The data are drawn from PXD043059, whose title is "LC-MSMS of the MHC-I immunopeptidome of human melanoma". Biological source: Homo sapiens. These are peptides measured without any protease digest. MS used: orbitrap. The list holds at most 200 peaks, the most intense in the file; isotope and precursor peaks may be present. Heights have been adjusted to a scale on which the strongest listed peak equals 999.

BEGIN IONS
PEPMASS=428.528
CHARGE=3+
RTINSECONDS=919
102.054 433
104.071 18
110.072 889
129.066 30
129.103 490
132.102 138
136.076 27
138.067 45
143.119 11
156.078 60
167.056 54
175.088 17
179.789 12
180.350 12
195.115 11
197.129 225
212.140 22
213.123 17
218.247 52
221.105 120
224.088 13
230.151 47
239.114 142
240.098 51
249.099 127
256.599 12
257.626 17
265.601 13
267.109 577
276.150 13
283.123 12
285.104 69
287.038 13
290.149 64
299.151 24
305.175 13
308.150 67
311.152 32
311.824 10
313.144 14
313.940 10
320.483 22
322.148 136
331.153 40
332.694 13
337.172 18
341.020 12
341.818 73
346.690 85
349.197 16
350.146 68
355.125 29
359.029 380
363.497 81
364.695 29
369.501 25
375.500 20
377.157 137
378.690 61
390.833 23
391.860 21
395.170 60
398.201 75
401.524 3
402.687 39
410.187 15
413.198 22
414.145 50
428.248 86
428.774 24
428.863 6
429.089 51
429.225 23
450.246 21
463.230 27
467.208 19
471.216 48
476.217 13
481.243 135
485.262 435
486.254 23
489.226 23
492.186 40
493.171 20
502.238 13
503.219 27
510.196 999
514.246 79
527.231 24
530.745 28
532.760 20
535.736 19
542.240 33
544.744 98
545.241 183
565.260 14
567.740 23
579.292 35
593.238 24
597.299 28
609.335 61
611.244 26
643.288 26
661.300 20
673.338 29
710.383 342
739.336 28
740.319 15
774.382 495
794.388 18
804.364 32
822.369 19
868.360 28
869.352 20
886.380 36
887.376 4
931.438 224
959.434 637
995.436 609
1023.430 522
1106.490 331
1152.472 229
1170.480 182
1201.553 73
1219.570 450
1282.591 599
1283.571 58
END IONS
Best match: HEQDTKM(ox)HEI
Estimated confidence: very high, 99%
Not ruled out: none close
PTMs: oxidation on M7
Monoisotopic mass: 1282.5612 Da
Bond coverage: 8 of 9
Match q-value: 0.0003
From protein: Bridge-like lipid transfer protein family member 3B (BLTP3B, A0JNW5)
Protein positions: 662-671
Order not shown by the fragments: H1-E2
Peak identities:
mz,ion
110.07,immonium H
132.10,y1
239.11,a2
249.10,b2-H2O
267.11,b2
305.18,y5-CH4SO^2
337.17,y5^2
377.16,b3-H2O
378.69,y6-H2O^2
395.17,b3
398.20,y3
413.20,int. KM(ox)H
414.15,int. M(ox)HE
481.24,y4-CH4SO
492.19,b4-H2O
493.17,b4-NH3
503.22,b8-H2O^2
510.20,b4
514.25,int. TKM(ox)H
527.23,y4-H2O
542.24,int. KM(ox)HE
545.24,y4
567.74,b9-H2O^2
593.24,b5-H2O
609.34,y5-CH4SO
611.24,b5
673.34,y5
710.38,y6-CH4SO
739.34,b6
774.38,y6
868.36,b7-H2O
869.35,b7-NH3
886.38,b7
887.38,b7+i
959.43,b8-CH4SO
995.44,a8
1023.43,b8
1152.47,b9
1283.57,precursor